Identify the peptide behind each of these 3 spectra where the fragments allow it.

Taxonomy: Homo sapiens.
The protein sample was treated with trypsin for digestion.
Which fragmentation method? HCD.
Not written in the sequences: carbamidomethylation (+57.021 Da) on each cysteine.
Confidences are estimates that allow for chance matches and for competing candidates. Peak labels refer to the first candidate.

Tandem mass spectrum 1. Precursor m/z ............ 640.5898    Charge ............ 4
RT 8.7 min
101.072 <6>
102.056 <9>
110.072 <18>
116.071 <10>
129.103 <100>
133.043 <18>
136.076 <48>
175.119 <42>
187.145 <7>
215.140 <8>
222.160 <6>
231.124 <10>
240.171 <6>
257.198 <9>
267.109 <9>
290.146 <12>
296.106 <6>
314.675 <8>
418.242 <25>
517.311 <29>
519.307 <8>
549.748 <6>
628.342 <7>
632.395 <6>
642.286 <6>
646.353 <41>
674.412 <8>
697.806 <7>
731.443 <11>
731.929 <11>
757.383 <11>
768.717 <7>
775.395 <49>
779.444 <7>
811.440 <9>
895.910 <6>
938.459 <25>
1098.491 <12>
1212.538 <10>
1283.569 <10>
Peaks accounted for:
- 175.119: y1
- 290.146: y2
- 418.242: y3
- 517.311: y4
- 646.353: y5
- 775.395: y6
- 938.459: y7
- 1098.491: y8
- 549.748: y8 2+
- 1212.538: y9
- 1283.569: y10
- 642.286: y10 2+
- 895.910: y14 2+
- 257.198: b2
- 129.103: b2 2+
- 674.412: b12 2+
- 811.440: b14 2+
- 628.342: y5-H2O
- 314.675: y5-H2O 2+
- 757.383: y6-H2O
- 697.806: y11-NH3 2+
- 240.171: b2-NH3
- 187.145: internal LT-CO
- 215.140: internal LT
- 267.109: internal HE
- 101.072: imm(Q)
- 102.056: imm(E)
- 110.072: imm(H)
- 133.043: imm(C(cam))
- 136.076: imm(Y)
Proposed peptide: KKLTGIKHELQANCYEEVKDR (secure, 99%)

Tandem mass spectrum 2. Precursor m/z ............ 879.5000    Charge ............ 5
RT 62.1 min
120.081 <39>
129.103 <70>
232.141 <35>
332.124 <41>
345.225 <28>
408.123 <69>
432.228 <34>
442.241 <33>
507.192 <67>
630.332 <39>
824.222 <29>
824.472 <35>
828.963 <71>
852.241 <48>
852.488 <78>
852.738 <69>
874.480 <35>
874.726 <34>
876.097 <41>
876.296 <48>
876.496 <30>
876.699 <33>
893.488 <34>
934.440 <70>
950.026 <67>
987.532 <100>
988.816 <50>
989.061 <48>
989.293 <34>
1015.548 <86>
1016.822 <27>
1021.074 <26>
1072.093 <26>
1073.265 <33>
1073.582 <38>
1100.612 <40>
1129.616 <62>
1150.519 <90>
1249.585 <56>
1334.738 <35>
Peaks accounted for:
- 432.228: y4
- 630.332: y6
- 987.532: y9
- 1100.612: y10
- 874.480: y15 2+
- 442.241: b4
- 129.103: y1-H2O
- 1073.582: b21-NH3 2+
- 1129.616: b22-H2O 2+
- 120.081: imm(F)
Proposed peptide: NAKQPLLIIGKGAAYAHAEESIKKLVEQYKLPFLPTPMGK as its M+1 isotope (uncertain, 60%)

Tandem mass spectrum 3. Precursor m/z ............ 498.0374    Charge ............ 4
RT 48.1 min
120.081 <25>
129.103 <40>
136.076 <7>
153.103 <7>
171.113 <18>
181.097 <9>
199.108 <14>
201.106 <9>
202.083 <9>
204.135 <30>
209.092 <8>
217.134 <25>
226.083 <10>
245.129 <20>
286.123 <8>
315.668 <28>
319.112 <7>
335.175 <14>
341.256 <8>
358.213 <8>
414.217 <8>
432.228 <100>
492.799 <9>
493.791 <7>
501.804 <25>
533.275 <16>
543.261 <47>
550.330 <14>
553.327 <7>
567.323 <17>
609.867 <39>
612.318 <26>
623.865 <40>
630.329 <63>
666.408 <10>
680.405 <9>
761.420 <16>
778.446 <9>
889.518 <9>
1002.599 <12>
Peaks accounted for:
- 204.135: y2
- 335.175: y3
- 432.228: y4
- 533.275: y5
- 630.329: y6
- 315.668: y6 2+
- 341.256: b3
- 761.420: b6
- 889.518: b7
- 1002.599: b8
- 501.804: b8 2+
- 550.330: b9 2+
- 623.865: b10 2+
- 680.405: b11 2+
- 129.103: y1-H2O
- 414.217: y4-H2O
- 612.318: y6-H2O
- 492.799: b8-H2O 2+
- 171.113: internal PT-CO
- 181.097: internal PT-H2O
- 199.108: internal PT
- 217.134: internal PF-CO
- 245.129: internal PF
- 286.123: internal PMG
- 358.213: internal LPF
- 120.081: imm(F)
- 136.076: imm(Y)
Proposed peptide: KLVEQYKLPFLPTPMGK (secure, 99%)